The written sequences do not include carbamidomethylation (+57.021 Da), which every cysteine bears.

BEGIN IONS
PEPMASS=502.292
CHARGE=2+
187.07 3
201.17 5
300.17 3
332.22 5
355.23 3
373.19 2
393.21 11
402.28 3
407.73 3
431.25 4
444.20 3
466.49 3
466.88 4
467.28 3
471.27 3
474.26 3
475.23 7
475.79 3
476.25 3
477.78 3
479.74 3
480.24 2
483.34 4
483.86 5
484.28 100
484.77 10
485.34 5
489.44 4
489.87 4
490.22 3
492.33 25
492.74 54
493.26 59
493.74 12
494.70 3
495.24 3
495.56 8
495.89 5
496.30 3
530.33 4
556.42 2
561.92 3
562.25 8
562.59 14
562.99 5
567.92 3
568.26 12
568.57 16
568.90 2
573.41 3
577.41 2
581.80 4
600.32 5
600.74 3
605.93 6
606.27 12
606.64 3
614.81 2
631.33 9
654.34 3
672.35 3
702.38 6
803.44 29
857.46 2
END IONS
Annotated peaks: 201.17 b2, 332.22 y3, 355.23 b4-H2O, 373.19 b4, 393.21 y8-H2O^2, 431.25 y4, 474.26 b5, 493.26 parent-H2O^2, 530.33 y5, 573.41 b6, 631.33 y6, 654.34 b7-H2O, 672.35 b7, 702.38 y7, 803.44 y8, 857.46 b9
Possible peptides:
1. VTTATVVGQK (99%)
Modifications: none
Calculated mass: 1002.5710 Da
Intensity explained: 27%
Bonds covered: 7 of 9
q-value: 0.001
Precursor neutral mass: 1002.569 Da
Residues whose order the peaks leave open: V1-T2, G8-Q9

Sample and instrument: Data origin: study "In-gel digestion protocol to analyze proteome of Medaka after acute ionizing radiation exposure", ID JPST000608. Chloroform/methanol/water homogenization, SDS-PAGE, each lane cut into 10 sections, in-gel DTT/iodoacetamide reduction-alkylation and trypsin digestion; nanoLC C18 PepMap 90 min gradient, Orbitrap Fusion, ion-trap CID MS2 top-speed. The proteins had been digested by trypsin. Fragment tolerance: 0.5 m/z.